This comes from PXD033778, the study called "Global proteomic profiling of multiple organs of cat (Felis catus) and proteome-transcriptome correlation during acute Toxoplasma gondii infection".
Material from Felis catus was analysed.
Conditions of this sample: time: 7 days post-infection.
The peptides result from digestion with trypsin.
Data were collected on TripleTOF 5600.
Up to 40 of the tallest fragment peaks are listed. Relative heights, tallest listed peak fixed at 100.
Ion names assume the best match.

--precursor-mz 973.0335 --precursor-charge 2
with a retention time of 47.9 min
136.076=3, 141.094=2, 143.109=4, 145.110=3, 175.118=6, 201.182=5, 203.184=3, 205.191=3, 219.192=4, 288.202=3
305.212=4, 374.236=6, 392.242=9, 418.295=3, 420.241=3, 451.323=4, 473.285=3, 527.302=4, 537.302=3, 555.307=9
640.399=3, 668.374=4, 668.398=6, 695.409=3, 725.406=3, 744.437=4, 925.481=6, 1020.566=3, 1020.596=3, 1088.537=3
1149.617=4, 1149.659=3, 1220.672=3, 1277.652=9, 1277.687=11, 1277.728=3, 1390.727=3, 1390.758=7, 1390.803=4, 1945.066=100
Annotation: [(175.118, "y1 +R"), (288.202, "y2 +L"), (473.285, "y4 +AN"), (744.437, "y7 +TAV"), (1020.596, "y9 +YI"), (1149.617, "y10 +E"), (1220.672, "y11 +A"), (1277.687, "y12 +G"), (1390.758, "y13 +L"), (392.242, "b1 +(+304.21)-S"), (555.307, "b2 +Y"), (668.398, "b3 +L"), (725.406, "b4 +G"), (925.481, "b6 +AE"), (1088.537, "b7 +Y"), (537.302, "b2-H2O"), (640.399, "a3"), (1945.066, "parent"), (136.076, "Y immonium"), (305.212, "whole tag")]
Best candidate: (+304.21)-SYLGAEYITAVANLR
Confidence: high, 99%
Chemical formula: C81[13C]7H141N22[15N]O26 | Calculated monoisotopic mass: 1944.0623 Da | Cleavages seen: 11 of 14 | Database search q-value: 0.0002 | Protein match: Serotransferrin (TF, A0ABI7XZV6) | Position in protein: 678-692 | Precursor neutral mass: 1944.052 Da | Order not shown by the fragments: T9-V11, A12-N13